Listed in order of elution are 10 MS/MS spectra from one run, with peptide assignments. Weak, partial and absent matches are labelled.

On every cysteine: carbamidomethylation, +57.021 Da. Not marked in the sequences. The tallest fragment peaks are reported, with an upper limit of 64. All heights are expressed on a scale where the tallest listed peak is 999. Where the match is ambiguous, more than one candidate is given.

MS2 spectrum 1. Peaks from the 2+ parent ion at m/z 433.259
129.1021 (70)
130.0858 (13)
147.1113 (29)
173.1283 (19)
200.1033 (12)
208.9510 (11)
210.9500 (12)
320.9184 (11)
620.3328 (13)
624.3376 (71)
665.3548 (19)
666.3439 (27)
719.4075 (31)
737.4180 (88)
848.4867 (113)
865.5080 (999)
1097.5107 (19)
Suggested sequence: KLSQYVK
Assignment confidence: probable, 90%
Identified fragments: 147.1113 is y1, 624.3376 is y5, 737.4180 is y6, 620.3328 is b5, 719.4075 is b6, 129.1021 is y1-H2O, 130.0858 is y1-NH3, 865.5080 is parent

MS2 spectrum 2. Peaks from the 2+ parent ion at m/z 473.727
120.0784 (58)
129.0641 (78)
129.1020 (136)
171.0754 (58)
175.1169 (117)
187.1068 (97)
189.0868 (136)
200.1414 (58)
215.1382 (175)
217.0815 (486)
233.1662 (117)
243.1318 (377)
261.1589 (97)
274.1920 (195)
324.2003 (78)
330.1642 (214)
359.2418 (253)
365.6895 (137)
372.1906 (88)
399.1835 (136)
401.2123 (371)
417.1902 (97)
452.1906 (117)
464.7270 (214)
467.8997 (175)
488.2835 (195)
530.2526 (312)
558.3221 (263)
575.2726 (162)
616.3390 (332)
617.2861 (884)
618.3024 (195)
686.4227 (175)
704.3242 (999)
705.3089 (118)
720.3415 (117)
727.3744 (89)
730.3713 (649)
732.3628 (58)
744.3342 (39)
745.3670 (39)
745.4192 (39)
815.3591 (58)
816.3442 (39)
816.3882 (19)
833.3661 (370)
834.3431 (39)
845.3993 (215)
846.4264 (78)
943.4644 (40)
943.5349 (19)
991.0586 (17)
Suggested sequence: TDLSEPER
Assignment confidence: probable, 95%
Identified fragments: 175.1169 is y1, 401.2123 is y3, 530.2526 is y4, 617.2861 is y5, 730.3713 is y6, 365.6895 is y6++, 845.3993 is y7, 217.0815 is b2, 330.1642 is b3, 417.1902 is b4, 399.1835 is b4-H2O, 189.0868 is a2, 464.7270 is parent-H2O++

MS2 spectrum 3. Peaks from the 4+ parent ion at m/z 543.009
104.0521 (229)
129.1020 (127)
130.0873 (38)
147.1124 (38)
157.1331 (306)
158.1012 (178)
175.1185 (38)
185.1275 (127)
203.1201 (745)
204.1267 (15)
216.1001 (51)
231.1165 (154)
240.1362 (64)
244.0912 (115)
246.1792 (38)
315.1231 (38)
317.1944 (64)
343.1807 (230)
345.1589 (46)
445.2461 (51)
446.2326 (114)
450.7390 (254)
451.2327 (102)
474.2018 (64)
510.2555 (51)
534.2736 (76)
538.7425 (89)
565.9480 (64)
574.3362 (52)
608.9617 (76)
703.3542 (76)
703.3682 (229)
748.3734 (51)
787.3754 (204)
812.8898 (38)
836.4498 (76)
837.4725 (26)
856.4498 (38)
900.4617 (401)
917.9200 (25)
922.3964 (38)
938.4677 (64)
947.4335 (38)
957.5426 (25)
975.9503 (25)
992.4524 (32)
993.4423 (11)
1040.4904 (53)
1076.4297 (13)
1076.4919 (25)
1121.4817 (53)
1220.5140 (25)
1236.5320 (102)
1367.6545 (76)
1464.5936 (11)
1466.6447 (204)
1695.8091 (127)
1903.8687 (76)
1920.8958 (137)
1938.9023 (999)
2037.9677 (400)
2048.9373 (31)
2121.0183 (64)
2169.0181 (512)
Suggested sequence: unidentified

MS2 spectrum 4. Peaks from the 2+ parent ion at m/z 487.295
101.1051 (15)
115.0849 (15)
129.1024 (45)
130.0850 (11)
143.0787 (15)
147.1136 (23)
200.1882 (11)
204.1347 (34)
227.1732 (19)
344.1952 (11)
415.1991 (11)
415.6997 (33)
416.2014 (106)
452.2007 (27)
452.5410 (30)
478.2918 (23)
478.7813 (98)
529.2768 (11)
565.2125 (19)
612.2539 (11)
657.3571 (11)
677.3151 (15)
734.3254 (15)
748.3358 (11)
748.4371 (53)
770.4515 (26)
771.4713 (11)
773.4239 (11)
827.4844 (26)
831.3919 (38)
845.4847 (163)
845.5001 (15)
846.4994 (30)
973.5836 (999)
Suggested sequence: KPFVNALGK
Assignment confidence: likely, 70%
Identified fragments: 147.1136 is y1, 204.1347 is y2, 748.4371 is y7, 845.4847 is y8, 770.4515 is b7, 827.4844 is b8, 129.1024 is y1-H2O, 130.0850 is y1-NH3, 478.2918 is parent-H2O++, 478.7813 is parent-NH3++, 973.5836 is parent, 344.1952 is int(PFV), 529.2768 is int(PFVNA)

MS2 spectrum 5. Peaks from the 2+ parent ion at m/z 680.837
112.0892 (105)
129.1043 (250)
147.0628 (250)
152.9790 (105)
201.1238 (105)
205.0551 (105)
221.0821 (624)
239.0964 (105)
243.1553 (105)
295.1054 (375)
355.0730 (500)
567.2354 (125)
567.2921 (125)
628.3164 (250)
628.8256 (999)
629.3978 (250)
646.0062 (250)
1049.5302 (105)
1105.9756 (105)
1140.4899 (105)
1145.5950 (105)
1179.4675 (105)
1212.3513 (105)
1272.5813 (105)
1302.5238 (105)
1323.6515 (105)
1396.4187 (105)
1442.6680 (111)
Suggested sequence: no confident match

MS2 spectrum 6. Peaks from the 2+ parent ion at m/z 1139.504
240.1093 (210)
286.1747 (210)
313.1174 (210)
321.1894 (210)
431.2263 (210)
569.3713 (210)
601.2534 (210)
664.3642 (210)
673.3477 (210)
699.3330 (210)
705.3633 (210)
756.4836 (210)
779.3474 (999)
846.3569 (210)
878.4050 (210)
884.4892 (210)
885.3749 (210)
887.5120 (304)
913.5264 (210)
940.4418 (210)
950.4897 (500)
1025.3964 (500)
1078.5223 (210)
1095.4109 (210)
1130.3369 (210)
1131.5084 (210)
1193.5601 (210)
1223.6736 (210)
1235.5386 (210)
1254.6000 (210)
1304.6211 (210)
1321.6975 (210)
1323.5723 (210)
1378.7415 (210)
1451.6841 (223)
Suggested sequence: EQQAEIEQEDEAVNTNESSK
Assignment confidence: possible, 60%
Identified fragments: 779.3474 is y7, 878.4050 is y8, 1078.5223 is y10, 699.3330 is b6

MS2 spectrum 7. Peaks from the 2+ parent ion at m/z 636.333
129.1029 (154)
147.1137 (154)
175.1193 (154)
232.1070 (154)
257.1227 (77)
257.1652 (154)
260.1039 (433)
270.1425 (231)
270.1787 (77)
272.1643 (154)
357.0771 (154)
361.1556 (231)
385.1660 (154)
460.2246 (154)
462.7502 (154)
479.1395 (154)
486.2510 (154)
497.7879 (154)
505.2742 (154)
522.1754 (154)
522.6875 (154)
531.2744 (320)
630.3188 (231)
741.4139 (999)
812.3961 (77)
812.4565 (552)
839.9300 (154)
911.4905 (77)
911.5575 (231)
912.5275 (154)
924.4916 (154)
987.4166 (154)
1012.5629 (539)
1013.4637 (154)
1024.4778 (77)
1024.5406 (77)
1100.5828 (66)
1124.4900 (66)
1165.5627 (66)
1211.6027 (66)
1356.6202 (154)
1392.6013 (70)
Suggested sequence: VCTVAPIPGETK
Assignment confidence: likely, 80%
Identified fragments: 147.1137 is y1, 531.2744 is y5, 741.4139 is y7, 812.4565 is y8, 1012.5629 is y10, 260.1039 is b2, 361.1556 is b3, 460.2246 is b4, 129.1029 is y1-H2O, 497.7879 is y10-H2O++, 232.1070 is a2

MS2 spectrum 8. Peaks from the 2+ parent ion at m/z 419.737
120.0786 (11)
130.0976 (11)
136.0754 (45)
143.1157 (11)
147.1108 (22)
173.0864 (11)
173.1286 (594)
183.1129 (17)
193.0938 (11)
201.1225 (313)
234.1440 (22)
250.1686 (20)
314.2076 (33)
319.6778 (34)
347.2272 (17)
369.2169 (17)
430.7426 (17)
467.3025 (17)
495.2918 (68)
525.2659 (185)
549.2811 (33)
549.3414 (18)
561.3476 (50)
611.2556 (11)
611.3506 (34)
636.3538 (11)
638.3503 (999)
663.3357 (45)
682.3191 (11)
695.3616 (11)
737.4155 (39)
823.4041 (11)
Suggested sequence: TVLGSFSK
Assignment confidence: likely, 80%
Identified fragments: 147.1108 is y1, 234.1440 is y2, 525.2659 is y5, 638.3503 is y6, 319.6778 is y6++, 737.4155 is y7, 369.2169 is y7++, 201.1225 is b2, 314.2076 is b3, 183.1129 is b2-H2O, 173.1286 is a2, 120.0786 is Imm-F

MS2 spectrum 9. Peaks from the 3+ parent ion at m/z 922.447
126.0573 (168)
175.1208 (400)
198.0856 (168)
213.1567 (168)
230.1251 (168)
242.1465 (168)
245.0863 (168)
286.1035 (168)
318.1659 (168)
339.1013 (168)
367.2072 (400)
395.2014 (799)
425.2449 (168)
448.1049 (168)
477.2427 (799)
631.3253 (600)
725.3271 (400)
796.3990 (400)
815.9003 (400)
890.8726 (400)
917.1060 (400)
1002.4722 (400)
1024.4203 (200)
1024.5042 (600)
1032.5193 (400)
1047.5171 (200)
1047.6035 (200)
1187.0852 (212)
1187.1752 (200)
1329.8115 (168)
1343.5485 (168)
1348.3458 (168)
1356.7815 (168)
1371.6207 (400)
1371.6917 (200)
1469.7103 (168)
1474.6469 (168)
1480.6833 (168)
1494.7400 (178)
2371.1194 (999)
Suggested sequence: IGSHPALSSITEMSTAGTGHQAPSSGQR
Assignment confidence: possible, 60%
Identified fragments: 175.1208 is y1, 631.3253 is y6, 1024.5042 is y10, 2371.1194 is y24, 395.2014 is b4, 1032.5193 is b21++, 1494.7400 is b15-H2O

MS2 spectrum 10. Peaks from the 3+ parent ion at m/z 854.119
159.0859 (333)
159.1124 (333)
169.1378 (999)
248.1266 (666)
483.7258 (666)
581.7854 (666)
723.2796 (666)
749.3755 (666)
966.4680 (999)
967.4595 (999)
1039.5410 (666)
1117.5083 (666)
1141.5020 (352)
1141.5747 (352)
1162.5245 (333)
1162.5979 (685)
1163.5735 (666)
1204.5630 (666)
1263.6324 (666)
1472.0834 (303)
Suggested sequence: QFTNPLKLNLQTPVPSDYEISR
Assignment confidence: possible, 60%
Identified fragments: 966.4680 is y8, 483.7258 is y8++, 581.7854 is y10++, 1263.6324 is y11, 1039.5410 is b9-NH3, 1141.5747 is b20-NH3++

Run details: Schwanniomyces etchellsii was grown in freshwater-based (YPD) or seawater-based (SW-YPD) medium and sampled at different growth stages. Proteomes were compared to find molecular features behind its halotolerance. Cells lysed, protein cleaned on 1D SDS-PAGE gel, trypsin digestion; nanoLC C18, 45 min gradient, TripleTOF 6600plus in SWATH mode, spectral library from gel slices. Experimental condition: organism: Schwanniomyces etchellsii; strain: CECT 11406; material: yeast cells. The digestion used trypsin. The experiment used TripleTOF 6600+ as its mass spectrometer.